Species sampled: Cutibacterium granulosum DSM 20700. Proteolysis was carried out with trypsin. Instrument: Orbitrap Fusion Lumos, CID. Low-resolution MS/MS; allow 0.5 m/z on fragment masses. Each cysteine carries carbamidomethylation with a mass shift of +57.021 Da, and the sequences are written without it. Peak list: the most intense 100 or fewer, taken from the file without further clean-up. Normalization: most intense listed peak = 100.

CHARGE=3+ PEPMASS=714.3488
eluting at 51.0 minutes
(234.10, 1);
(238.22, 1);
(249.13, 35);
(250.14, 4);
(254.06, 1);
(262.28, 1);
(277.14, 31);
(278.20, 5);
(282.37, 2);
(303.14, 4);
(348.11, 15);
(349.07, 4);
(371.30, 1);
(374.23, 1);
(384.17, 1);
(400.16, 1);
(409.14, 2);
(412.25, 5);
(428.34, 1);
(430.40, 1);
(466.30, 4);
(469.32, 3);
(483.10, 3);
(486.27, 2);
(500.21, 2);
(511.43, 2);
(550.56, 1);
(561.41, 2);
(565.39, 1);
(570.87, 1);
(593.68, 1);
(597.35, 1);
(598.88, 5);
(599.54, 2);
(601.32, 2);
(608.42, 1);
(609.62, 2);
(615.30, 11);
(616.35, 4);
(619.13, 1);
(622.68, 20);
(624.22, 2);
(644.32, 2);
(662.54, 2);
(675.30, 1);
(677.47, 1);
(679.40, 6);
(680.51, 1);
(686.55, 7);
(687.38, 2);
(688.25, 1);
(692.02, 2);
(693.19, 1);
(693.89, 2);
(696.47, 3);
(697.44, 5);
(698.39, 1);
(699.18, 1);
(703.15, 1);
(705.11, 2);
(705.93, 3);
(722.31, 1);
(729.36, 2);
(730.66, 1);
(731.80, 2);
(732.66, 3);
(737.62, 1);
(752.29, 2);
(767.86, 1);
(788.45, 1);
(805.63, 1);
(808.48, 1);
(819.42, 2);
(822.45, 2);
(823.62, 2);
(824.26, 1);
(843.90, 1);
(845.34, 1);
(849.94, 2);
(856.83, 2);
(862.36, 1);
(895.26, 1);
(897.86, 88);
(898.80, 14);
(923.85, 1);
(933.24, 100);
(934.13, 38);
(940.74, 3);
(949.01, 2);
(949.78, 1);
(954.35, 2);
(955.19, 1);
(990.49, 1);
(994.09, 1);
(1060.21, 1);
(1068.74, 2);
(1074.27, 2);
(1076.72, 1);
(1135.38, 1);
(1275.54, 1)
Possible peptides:
1. YIAPYAGSAIGQHWMYQGK (0.90)
Modified residues: none | Chemical formula: C100H141N25O26S | Theoretical neutral mass: 2140.0200 Da | Precursor error: +2.1 ppm | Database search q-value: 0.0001 | Observed mass: 2140.025 Da | Residues whose order the peaks leave open: Y1-I2, P4-A6, S8-K19
Fragment ions:
249.13	a2
277.14	b2
348.11	b3
469.32	y12^3+
598.88	y16^3+
615.30	y10-H2O^2+
622.68	y17^3+
679.40	b6
680.51	b6 isotope
897.86	y16^2+
933.24	y17^2+